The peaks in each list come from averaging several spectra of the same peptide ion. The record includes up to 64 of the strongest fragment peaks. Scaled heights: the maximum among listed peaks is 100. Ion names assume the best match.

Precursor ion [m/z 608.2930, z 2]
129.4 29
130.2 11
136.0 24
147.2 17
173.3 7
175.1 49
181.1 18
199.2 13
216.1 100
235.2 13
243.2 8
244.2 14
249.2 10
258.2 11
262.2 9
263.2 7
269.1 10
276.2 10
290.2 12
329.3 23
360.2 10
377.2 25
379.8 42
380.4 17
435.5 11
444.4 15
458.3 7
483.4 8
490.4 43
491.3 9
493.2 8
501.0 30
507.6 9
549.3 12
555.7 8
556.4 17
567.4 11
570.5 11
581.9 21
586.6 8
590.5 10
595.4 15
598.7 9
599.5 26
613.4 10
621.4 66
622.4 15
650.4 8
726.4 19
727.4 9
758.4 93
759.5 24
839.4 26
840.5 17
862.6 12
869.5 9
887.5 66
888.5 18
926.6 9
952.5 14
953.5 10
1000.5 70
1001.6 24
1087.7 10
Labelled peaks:
m/z 175.1: y1
m/z 290.2: y2
m/z 377.2: y3
m/z 490.4: y4
m/z 621.4: y5
m/z 758.4: y6
m/z 379.8: y6++
m/z 887.5: y7
m/z 444.4: y7++
m/z 1000.5: y8
m/z 501.0: y8++
m/z 216.1: b2
m/z 329.3: b3
m/z 458.3: b4
m/z 595.4: b5
m/z 726.4: b6
m/z 839.4: b7
m/z 926.6: b8
m/z 360.2: y3-NH3
m/z 869.5: y7-H2O
m/z 199.2: b2-NH3
m/z 567.4: a5
m/z 599.5: prec-H2O++
m/z 491.3: y4 13C
m/z 622.4: y5 13C
m/z 727.4: b6 13C
m/z 759.5: y6 13C
m/z 840.5: b7 13C
m/z 888.5: y7 13C
m/z 1001.6: y8 13C
Candidates, best first:
#1 SQLEHMLSDR, 99%
Mods: none
Formula: C49H82N16O18S
Calculated monoisotopic mass: 1214.5714 Da
Intensity explained: 69%
Bond coverage: 8 of 9

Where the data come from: This one is from Zea mays. Spectra were acquired by HCD fragmentation. MS2 resolution: low (0.5 m/z tolerance).